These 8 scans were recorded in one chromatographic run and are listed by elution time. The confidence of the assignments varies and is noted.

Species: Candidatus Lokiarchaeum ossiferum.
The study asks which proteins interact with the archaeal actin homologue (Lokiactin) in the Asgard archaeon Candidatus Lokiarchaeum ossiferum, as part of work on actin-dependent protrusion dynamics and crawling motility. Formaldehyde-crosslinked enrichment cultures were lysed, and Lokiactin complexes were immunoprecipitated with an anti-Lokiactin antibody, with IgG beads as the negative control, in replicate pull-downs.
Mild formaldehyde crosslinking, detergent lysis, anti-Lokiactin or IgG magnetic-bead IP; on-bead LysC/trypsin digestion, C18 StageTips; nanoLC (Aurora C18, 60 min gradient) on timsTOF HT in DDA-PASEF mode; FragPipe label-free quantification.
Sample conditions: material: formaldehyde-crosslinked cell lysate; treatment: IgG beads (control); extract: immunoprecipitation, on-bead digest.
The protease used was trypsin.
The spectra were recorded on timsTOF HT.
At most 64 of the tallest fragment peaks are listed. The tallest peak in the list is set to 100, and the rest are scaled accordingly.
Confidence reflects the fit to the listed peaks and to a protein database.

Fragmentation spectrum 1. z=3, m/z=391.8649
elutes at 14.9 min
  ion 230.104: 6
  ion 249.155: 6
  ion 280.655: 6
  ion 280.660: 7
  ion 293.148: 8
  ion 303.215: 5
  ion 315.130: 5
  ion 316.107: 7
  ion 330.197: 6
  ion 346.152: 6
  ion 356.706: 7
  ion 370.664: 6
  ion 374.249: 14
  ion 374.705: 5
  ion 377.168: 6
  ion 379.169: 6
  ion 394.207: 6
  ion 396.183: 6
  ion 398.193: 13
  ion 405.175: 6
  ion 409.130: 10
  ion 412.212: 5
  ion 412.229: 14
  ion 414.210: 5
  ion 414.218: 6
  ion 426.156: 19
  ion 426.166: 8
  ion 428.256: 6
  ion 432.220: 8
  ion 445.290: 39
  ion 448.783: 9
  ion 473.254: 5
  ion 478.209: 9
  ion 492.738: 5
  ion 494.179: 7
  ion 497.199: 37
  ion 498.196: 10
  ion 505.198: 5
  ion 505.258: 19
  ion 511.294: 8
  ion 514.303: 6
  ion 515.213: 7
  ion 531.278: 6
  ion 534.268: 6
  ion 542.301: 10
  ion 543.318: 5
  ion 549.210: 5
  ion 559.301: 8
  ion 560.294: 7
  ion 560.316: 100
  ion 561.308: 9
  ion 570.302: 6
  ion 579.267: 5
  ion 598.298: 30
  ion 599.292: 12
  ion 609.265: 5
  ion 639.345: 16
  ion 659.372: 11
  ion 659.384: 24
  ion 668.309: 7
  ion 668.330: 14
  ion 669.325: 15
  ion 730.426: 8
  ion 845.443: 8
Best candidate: QAEDAVDAARK (firm)
Molecular formula: C47H80N16O19 | Calculated mass: 1172.5786 Da | Intensity explained: 42% | Bonds covered: 7 of 10 | Taxon: Candidatus Lokiarchaeum | Order not shown by the fragments: Q1-E3, R10-K11
Fragment assignments: y5^2 = 280.660, y2 = 303.215, y6^2 = 330.197, y7-H2O^2 = 356.706, y3 = 374.249, internal-DAAR = 414.210, y8-H2O^2 = 414.218, b4-H2O = 426.166, y4-NH3 = 428.256, y4 = 445.290, b5-H2O = 497.199, b5 = 515.213, y5-H2O = 542.301, y5 = 560.316, y6 = 659.384, y7 = 730.426, y8 = 845.443

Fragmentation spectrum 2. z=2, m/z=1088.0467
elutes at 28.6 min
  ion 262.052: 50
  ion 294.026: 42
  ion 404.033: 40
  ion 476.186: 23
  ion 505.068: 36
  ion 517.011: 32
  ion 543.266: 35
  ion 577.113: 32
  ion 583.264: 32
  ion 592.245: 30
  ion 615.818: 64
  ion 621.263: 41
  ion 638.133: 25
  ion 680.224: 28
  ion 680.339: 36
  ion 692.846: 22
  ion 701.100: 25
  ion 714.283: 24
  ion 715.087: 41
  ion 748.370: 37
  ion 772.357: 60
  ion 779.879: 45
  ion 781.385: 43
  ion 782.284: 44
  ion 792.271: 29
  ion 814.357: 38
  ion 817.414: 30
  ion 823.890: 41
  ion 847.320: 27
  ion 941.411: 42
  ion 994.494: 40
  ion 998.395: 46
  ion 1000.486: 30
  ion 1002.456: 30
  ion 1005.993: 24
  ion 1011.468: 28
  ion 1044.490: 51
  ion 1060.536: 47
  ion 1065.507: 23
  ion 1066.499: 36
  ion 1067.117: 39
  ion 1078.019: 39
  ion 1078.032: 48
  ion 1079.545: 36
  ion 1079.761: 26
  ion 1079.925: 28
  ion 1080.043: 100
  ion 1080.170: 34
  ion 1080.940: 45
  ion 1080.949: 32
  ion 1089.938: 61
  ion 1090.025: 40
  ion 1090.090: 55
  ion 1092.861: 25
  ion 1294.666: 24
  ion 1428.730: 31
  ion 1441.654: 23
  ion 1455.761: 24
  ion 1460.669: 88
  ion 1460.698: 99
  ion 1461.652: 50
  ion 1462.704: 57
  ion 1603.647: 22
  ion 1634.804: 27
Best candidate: EVTNVHGSGIGLGHPVGC[+57.0215]TGAR (good)
Molecular formula: C90H147N31O30S | Calculated mass: 2174.0651 Da | Intensity explained: 12% | Bonds covered: 7 of 21 | Taxon: Candidatus Lokiarchaeum | Order not shown by the fragments: E1-V5, G7-G9, G11-L12, G13-H14, V16-R22
Fragment assignments: b5 = 543.266, b6 = 680.339, y16^2 = 748.370, y8 = 817.414, b10 = 994.494, y10 = 1011.468, precursor-NH3^2 = 1079.545, y13 = 1294.666, b15 = 1455.761

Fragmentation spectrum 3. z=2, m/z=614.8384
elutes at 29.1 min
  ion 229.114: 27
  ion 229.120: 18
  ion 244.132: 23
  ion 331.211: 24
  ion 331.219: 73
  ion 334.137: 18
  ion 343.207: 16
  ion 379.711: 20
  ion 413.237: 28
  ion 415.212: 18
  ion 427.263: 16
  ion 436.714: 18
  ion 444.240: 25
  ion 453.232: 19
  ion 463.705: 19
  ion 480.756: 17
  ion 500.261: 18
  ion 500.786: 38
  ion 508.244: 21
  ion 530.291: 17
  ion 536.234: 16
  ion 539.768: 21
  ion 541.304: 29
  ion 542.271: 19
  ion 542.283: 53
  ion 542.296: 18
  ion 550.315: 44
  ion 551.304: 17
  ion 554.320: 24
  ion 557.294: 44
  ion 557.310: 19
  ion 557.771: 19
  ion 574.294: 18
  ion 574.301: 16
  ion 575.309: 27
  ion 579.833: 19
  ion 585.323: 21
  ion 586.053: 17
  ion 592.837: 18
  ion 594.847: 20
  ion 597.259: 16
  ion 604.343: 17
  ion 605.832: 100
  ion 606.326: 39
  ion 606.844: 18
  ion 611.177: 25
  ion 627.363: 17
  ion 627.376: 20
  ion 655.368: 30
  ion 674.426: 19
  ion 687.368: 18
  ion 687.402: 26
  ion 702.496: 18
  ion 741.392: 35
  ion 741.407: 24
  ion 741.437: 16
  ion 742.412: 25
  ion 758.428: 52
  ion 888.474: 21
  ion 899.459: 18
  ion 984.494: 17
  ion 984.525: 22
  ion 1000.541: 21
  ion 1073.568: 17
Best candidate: EVLEAIGADRR (firm)
Molecular formula: C51H89N17O18 | Calculated mass: 1227.6571 Da | Intensity explained: 42% | Bonds covered: 7 of 10 | Taxon: Candidatus Lokiarchaeum | Order not shown by the fragments: G7-D9
Fragment assignments: b2 = 229.120, y2 = 331.219, y7^2 = 379.711, y8^2 = 444.240, b4-H2O = 453.232, y4-NH3 = 500.261, y9^2 = 500.786, y10-H2O^2 = 541.304, b5 = 542.283, y10^2 = 550.315, y5 = 574.301, precursor-H2O^2 = 605.832, precursor-NH3^2 = 606.326, a6 = 627.376, b6 = 655.368, y6 = 687.402, y7-NH3 = 741.407, y7 = 758.428, y9 = 1000.541

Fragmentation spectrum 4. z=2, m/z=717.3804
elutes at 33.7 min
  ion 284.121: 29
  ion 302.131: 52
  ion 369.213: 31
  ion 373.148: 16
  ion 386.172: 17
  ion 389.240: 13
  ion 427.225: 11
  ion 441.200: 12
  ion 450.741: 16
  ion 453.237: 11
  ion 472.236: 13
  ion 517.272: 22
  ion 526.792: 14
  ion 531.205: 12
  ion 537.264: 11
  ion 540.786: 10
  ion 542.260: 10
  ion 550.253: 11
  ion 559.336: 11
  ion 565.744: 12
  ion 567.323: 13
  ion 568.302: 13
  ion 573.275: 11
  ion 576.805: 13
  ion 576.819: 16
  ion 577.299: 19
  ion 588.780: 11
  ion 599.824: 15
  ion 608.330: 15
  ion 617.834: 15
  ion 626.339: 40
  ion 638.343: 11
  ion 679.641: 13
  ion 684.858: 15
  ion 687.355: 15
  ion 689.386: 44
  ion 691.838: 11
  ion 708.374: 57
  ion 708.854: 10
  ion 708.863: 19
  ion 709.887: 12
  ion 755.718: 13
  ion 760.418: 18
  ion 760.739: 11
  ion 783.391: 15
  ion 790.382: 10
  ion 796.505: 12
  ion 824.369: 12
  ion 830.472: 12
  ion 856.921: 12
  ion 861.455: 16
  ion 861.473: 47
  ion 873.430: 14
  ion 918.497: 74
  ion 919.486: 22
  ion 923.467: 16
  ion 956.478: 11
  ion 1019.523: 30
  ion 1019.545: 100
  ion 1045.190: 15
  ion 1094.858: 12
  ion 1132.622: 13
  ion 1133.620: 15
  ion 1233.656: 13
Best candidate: AETLTGTAQTALEK (firm)
Molecular formula: C60H104N16O24 | Calculated mass: 1432.7409 Da | Intensity explained: 45% | Bonds covered: 9 of 13 | Taxon: Candidatus Lokiarchaeum | Order not shown by the fragments: A1-E2, T10-A11, L12-K14
Fragment assignments: b3-H2O = 284.121, b3 = 302.131, y3 = 389.240, y9-H2O^2 = 450.741, y12-H2O^2 = 608.330, y6 = 689.386, precursor-H2O^2 = 708.374, precursor-NH3^2 = 708.863, y7 = 760.418, y8 = 861.473, b9 = 873.430, y9 = 918.497, b10-H2O = 956.478, y10 = 1019.545, y11 = 1132.622, y11 13C = 1133.620, y12 = 1233.656

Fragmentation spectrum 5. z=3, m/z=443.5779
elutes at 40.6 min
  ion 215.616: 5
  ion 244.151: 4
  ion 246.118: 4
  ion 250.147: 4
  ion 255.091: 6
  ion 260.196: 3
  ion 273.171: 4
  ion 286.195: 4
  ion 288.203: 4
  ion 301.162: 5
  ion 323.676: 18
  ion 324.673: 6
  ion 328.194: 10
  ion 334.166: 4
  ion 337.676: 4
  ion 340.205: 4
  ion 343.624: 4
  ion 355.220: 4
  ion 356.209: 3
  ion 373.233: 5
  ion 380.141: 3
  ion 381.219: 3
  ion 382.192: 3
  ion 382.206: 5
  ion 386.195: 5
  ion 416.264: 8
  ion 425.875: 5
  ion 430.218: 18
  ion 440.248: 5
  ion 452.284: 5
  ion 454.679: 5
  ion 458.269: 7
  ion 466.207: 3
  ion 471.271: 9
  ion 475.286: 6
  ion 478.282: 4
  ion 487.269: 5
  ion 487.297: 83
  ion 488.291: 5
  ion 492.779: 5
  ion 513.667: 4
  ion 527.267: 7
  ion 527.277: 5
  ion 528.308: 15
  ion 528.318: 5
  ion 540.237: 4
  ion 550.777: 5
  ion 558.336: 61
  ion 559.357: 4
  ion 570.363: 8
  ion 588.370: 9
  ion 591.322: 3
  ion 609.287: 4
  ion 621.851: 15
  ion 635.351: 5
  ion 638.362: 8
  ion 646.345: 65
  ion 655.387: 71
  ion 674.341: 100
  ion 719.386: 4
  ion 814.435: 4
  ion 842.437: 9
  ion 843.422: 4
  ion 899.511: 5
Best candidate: SWRPFPAAQLR (firm)
Molecular formula: C62H93N19O14 | Calculated mass: 1327.7149 Da | Intensity explained: 67% | Bonds covered: 8 of 10 | Taxon: Candidatus Lokiarchaeum | Order not shown by the fragments: S1-W2, L10-R11
Fragment assignments: b3^2 = 215.616, y4^2 = 244.151, y2 = 288.203, y6^2 = 328.194, b5^2 = 337.676, b6^2 = 386.195, y3 = 416.264, b3 = 430.218, y4 = 487.297, b4 = 527.277, y9^2 = 528.308, y5 = 558.336, y6-NH3 = 638.362, a5 = 646.345, y6 = 655.387, b5 = 674.341, a7 = 814.435, b7 = 842.437, y8 = 899.511

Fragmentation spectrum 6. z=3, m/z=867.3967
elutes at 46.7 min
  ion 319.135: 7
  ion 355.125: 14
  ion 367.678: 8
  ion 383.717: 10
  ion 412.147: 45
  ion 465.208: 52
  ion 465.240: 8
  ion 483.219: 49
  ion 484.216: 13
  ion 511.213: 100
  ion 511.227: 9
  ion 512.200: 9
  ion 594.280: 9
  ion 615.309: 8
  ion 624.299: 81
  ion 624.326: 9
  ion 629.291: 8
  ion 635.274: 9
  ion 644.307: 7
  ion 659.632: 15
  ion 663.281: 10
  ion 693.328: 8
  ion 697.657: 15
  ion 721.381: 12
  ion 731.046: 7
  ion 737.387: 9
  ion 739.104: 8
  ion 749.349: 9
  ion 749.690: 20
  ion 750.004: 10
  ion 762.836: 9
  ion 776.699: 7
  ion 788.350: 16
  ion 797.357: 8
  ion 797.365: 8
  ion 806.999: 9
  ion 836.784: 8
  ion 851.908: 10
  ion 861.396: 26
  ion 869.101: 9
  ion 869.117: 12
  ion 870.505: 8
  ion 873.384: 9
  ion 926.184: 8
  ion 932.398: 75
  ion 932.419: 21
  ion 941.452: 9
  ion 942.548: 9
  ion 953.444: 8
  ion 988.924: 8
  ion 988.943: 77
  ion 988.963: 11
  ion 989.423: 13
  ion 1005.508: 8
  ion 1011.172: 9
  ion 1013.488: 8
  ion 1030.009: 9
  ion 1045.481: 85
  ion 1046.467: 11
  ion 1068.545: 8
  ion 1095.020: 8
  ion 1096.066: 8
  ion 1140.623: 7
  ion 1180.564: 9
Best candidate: [-17.0265]-QGADGVIIGAC[+57.0215]HLGDC[+57.0215]HYVEGNFK (good)
Molecular formula: C112H166N32O36S2 | Calculated mass: 2599.1584 Da | Intensity explained: 54% | Bonds covered: 9 of 23 | Taxon: Candidatus Lokiarchaeum | Order not shown by the fragments: Q1-D4, G9-C11, H12-L13, G14-V19, G21-K24
Fragment assignments: b4 = 355.125, b5 = 412.147, y4 = 465.240, a6 = 483.219, b6 = 511.213, y5 = 594.280, b7 = 624.299, y11^2 = 663.281, b8 = 737.387, y13^2 = 788.350, precursor-H2O^3 = 861.396, y16^2 = 932.398, y17^2 = 988.943, y18^2 = 1045.481, y19^2 = 1095.020

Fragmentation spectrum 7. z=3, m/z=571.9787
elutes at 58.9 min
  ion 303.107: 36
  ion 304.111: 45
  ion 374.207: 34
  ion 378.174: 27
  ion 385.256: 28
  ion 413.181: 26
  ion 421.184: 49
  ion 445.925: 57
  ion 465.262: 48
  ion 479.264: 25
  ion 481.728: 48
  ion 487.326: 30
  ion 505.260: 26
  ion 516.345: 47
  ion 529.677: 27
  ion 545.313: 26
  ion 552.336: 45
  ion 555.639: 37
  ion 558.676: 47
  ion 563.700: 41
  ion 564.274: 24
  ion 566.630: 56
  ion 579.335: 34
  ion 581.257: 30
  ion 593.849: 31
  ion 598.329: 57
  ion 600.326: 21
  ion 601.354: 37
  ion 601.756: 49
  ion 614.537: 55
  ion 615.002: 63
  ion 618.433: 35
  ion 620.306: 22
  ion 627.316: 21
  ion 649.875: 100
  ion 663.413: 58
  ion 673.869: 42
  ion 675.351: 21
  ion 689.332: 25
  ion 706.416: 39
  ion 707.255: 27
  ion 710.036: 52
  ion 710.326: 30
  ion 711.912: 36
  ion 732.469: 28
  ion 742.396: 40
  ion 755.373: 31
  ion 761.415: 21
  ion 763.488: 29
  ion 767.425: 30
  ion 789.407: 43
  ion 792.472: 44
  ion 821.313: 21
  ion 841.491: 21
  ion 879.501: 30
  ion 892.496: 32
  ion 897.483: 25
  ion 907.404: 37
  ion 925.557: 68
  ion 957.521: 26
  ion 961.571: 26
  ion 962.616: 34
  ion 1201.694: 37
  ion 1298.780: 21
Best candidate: MGNLPLYYVFIAGKK (good)
Molecular formula: C83H128N18O19S | Calculated mass: 1712.9324 Da | Intensity explained: 21% | Bonds covered: 6 of 14 | Taxon: Candidatus Lokiarchaeum | Order not shown by the fragments: M1-N3, L6-Y7, Y8-V9, I11-K15
Fragment assignments: b3 = 303.107, y4-H2O = 385.256, y5 = 516.345, y10^2 = 601.354, y11^2 = 649.875, y6 = 663.413, y12^2 = 706.416, b7 = 789.407, y8 = 925.557, y10 = 1201.694

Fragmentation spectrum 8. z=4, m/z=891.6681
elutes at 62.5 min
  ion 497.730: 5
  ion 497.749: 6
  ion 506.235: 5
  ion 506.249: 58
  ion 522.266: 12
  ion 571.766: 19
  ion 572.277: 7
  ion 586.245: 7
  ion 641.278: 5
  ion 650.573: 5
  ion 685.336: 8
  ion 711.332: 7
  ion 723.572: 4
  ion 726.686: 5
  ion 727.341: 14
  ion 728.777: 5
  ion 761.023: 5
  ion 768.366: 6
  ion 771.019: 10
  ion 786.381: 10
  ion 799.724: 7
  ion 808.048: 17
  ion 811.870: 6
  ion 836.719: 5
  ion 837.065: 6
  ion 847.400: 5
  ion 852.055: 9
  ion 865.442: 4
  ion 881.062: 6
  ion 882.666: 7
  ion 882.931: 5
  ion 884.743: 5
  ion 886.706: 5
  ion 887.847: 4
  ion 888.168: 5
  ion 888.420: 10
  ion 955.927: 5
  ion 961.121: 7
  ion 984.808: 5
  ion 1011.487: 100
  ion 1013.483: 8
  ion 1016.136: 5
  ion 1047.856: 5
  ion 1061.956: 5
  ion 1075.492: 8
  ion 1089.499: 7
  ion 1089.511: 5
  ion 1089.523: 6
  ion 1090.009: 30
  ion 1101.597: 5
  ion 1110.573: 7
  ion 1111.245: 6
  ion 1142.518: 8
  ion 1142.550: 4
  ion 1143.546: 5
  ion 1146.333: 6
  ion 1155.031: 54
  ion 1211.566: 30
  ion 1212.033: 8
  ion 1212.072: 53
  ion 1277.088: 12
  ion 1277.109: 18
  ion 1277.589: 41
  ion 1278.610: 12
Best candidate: TEEWPHIWVDGDRPIMSGAMIMPQTYAEFR (tentative)
Fragment assignments: y8-NH3^2 = 497.730, y8^2 = 506.249, y4 = 522.266, y9^2 = 571.766, y5 = 685.336, b19^3 = 726.686, y6-H2O = 768.366, y6 = 786.381, b21^3 = 808.048, y8 = 1011.487, b19^2 = 1089.511, y9 = 1142.518, b20^2 = 1155.031, b21^2 = 1211.566, b21^2 13C = 1212.072, b22^2 = 1277.088